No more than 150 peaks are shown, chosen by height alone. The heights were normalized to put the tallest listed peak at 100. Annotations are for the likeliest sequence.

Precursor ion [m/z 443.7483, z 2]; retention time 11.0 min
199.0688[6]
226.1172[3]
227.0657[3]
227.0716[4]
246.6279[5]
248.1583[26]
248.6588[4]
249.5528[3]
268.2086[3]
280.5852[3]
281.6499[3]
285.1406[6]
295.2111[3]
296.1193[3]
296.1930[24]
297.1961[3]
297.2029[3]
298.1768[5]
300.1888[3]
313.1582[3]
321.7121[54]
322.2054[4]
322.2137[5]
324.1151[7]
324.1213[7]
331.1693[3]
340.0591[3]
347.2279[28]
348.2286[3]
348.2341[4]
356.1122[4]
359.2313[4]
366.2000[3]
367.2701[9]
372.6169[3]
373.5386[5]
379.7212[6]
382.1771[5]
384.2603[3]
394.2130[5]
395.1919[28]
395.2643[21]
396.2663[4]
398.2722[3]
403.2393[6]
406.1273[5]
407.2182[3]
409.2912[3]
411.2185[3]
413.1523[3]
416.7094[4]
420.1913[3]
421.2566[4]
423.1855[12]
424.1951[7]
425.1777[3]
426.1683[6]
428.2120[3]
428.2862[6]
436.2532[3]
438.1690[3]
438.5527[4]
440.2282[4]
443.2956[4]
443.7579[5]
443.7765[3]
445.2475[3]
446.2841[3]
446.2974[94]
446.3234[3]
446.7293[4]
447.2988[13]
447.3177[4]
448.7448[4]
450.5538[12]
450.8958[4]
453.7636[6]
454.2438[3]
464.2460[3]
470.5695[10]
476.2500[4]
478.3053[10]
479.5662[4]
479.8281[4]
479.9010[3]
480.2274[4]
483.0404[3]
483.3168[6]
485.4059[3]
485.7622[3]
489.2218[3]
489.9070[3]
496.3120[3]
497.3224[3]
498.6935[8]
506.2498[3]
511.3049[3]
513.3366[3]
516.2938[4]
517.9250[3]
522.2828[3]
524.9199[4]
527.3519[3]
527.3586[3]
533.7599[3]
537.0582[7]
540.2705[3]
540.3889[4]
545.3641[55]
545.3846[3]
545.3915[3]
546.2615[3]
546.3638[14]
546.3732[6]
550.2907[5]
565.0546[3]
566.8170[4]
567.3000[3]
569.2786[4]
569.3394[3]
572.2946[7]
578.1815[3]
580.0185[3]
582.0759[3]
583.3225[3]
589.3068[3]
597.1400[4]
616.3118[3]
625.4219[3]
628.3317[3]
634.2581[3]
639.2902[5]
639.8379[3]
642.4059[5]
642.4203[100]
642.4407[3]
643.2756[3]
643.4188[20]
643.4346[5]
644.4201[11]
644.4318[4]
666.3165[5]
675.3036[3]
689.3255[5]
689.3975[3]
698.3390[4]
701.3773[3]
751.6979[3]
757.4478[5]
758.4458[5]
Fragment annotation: y2 +TK = 248.1583, y3 +V = 347.2279, y4 +V = 446.2974, y5 +V = 545.3641, y6 +P = 642.4203, y6^2 = 321.7121, y7 +D = 757.4478, b5 = 540.2705, y4-H2O = 428.2862, y5-H2O = 527.3519, b2-H2O = 227.0657, b3-H2O = 324.1213, b4-H2O = 423.1855, internal-VVT = 300.1888, internal-PVVV = 395.2643, internal-PVVVT = 496.3120, y6^2 13C = 322.2137, y3 13C = 348.2286, y3 13C = 348.2341, internal-PVVV 13C = 396.2663, y4 13C = 447.2988, y6 13C = 643.4188, y6 13C2 = 644.4201, y7 13C = 758.4458
Candidates, best first:
#1 EDPVVVTK (near certain)
PTMs: none
Bonds covered: 6 of 7
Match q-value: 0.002
From protein: Junction plakoglobin (Jup, Q02257)
Position in protein: 154-161
Protein's organism: Mus musculus

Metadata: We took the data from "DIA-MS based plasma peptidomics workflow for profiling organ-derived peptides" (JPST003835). Source organism: Mus musculus. Recorded for this sample: material: cerebellum; extract: endogenous peptide extract. Digestion: none; peptides measured without protease treatment. Instrument of acquisition: timsTOF HT.